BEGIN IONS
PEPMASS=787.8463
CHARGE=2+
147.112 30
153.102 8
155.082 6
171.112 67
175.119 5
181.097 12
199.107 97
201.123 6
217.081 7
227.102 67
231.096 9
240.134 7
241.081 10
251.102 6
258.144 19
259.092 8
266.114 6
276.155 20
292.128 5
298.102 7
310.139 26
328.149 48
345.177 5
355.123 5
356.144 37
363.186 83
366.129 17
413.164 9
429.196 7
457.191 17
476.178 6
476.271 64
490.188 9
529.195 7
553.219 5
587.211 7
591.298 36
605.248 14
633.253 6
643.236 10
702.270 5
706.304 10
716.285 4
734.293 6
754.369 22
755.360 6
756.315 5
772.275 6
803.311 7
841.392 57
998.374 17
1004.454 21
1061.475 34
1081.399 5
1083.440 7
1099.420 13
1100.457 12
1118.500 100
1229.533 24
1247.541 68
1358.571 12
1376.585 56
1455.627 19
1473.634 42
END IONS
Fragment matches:
147.11 → y1
171.11 → a2
181.10 → b2-H2O
199.11 → b2
201.12 → internal IS
217.08 → internal SE
227.10 → internal PE
231.10 → internal EE-CO
241.08 → internal EE-H2O
251.10 → internal YS
258.14 → y2-H2O
259.09 → internal EE
276.16 → y2
310.14 → b3-H2O
328.15 → b3
345.18 → y3-H2O
356.14 → internal PEE
363.19 → y3
366.13 → internal SYD
413.16 → internal PEEG
429.20 → a4
457.19 → b4
476.27 → y4
529.20 → internal YSYD
553.22 → b6-H2O
591.30 → y5
633.25 → internal PEEGGY
706.30 → a7
716.29 → b7-H2O
734.29 → b7
841.39 → y7
1004.45 → y8
1061.48 → y9
1081.40 → b10-H2O
1099.42 → b10
1118.50 → y10
1229.53 → y11-H2O
1247.54 → y11
1358.57 → y12-H2O
1376.59 → y12
1455.63 → y13-H2O
1473.63 → y13
Putative IDs:
* TPEEGGYSYDISEK, probability 99%
Elemental formula: C68H99N15O28
Calculated monoisotopic mass: 1573.6784 Da
Error: -0.2 ppm
Share of listed intensity explained: 87%
Bond coverage: 12 of 13
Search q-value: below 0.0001
From protein: Microtubule-associated protein 1B (MAP1B, P46821)
Protein positions: 1949-1962
Species: Homo sapiens
Precursor neutral mass: 1573.678 Da

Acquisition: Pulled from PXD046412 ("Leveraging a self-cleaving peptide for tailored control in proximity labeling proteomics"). The sample was taken from Homo sapiens. The peptides come from proteins digested with trypsin. Measurements were performed with Q Exactive HF as the instrument. Fragments with a clear isotope pattern were recalculated as singly charged ions.